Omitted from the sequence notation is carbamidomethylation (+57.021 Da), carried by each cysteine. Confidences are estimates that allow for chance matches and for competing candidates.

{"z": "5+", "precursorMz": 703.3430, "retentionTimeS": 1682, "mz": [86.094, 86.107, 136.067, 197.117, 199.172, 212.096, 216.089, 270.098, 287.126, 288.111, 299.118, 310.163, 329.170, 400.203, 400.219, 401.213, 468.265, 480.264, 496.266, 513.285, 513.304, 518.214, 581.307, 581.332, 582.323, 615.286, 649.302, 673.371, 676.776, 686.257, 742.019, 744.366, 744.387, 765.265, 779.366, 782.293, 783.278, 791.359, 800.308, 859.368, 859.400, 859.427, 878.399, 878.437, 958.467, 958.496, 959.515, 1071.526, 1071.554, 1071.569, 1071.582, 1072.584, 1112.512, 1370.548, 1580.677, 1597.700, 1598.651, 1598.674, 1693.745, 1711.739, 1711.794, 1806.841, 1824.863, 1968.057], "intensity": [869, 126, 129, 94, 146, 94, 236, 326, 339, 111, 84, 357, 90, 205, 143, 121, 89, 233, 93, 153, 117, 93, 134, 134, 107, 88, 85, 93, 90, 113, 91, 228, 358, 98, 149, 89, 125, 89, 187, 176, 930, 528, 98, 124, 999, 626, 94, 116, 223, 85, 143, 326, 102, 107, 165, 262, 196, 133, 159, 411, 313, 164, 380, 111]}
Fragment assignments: nothing assigned
Putative IDs: not identified

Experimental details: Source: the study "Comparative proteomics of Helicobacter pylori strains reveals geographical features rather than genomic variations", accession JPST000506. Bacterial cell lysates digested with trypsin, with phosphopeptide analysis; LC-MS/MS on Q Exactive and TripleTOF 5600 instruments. Proteins were subjected to digestion with trypsin.